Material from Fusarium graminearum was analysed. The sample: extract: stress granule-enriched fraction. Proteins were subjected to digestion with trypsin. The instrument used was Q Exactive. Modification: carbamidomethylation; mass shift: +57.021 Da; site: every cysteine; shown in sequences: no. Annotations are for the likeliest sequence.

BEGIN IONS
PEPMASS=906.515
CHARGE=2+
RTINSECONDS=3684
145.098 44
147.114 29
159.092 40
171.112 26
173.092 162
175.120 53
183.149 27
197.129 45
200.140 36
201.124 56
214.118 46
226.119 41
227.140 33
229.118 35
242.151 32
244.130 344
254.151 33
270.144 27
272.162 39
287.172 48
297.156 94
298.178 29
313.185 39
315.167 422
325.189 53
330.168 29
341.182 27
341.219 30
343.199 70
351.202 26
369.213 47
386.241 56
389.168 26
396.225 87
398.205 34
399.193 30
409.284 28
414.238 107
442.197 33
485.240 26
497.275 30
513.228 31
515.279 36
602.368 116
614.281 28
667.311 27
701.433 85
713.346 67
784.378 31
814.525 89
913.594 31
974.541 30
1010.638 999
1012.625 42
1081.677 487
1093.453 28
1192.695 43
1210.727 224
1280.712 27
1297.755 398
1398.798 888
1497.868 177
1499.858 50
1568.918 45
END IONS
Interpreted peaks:
145.10 a2
171.11 int AV
173.09 b2
175.12 y1
197.13 int PV
201.12 int VT
214.12 int AAA
226.12 b3-H2O
242.15 int AAV
244.13 b3
254.15 int AVT-H2O
272.16 int AVT
287.17 a4
297.16 b4-H2O
315.17 b4
341.22 int NLL
343.20 int AAVT
386.24 a5
389.17 int TSEA
396.23 b5-H2O
409.28 int PVLV
414.24 b5
497.28 b6-H2O
515.28 b6
602.37 y5
701.43 y6
713.35 b8-H2O
784.38 b9-H2O
814.53 y7
913.59 y8
1010.64 y9
1081.68 y10
1210.73 y11
1280.71 y12-NH3
1297.76 y12
1398.80 y13
1497.87 y14
1568.92 y15
Top candidate: TAAAVTSEAPVLVSNLLR, almost certain
Monoisotopic mass: 1811.0153 Da | Share of listed intensity explained: 86% | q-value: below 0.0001 | Precursor neutral mass: 1811.015 Da | Residues whose order the peaks leave open: T1-A2, S14-L17